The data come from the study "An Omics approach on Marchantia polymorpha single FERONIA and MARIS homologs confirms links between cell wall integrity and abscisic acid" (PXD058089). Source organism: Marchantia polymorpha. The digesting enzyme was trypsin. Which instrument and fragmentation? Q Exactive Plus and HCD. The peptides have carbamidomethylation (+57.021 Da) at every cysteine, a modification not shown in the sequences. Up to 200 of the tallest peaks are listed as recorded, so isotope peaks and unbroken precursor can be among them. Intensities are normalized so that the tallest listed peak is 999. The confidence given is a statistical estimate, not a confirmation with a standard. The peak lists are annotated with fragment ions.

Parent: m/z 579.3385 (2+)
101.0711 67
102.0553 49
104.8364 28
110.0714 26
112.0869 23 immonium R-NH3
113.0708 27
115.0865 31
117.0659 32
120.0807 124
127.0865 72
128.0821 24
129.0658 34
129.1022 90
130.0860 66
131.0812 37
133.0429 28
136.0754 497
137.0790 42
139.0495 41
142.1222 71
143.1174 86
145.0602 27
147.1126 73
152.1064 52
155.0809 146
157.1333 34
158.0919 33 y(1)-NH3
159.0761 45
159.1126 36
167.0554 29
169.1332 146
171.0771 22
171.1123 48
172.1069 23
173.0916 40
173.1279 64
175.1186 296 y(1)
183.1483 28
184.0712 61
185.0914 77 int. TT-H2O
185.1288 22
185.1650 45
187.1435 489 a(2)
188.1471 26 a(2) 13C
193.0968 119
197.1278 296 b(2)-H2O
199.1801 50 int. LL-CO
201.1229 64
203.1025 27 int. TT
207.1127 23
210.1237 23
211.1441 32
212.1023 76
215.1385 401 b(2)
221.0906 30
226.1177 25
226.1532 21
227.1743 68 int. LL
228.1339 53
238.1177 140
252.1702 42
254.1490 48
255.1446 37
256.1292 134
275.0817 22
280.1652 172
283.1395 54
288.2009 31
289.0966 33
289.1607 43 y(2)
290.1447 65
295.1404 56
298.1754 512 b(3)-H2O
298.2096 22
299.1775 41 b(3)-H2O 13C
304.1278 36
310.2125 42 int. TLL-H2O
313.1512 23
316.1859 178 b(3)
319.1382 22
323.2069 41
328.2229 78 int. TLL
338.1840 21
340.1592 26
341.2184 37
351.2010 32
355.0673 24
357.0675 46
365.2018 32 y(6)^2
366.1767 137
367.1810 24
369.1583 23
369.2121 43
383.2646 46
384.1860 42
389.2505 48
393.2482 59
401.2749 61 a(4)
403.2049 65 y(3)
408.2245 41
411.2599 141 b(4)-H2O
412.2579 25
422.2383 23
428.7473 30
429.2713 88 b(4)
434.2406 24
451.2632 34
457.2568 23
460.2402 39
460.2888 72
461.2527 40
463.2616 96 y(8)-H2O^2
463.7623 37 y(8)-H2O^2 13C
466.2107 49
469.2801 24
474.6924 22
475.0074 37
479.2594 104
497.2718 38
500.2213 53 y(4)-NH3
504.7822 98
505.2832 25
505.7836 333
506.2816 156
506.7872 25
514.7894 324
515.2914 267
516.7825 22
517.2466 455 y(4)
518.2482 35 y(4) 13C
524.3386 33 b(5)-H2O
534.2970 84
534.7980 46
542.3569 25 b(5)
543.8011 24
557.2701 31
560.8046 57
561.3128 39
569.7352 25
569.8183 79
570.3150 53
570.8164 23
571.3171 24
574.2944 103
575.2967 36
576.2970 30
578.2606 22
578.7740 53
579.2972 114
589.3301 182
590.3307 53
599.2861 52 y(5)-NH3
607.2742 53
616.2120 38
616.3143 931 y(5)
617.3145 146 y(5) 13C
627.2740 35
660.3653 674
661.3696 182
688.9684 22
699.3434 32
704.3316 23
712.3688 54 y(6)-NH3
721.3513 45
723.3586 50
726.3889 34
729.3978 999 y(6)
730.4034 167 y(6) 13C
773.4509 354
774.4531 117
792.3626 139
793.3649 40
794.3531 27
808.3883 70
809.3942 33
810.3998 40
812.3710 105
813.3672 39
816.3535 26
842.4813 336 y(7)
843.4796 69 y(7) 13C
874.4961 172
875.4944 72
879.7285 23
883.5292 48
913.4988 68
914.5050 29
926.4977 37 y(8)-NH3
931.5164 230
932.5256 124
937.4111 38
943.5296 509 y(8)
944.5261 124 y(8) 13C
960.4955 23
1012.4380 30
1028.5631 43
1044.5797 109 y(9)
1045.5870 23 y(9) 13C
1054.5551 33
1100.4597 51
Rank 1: LTTLLVNNNR
Confidence: very strong, 99%
Modified residues: none; Chemical formula: C49H88N16O16; Calculated monoisotopic mass: 1156.6564 Da; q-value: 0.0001; Neutral mass: 1156.662 Da; Residues the ladder does not order: none
Probably mixed in: AGPGTIAEATIR (2+, m/z 578.82): 129.0658 -> b(2) | 226.1177 -> b(3) | 283.1395 -> b(4) | 288.2009 -> y(2) | 384.1860 -> b(5) | 389.2505 -> y(3) | 460.2888 -> y(4) | 497.2718 -> b(6) | 589.3301 -> y(5) | 660.3653 -> y(6) | 773.4509 -> y(7) | 874.4961 -> y(8) | 931.5164 -> y(9)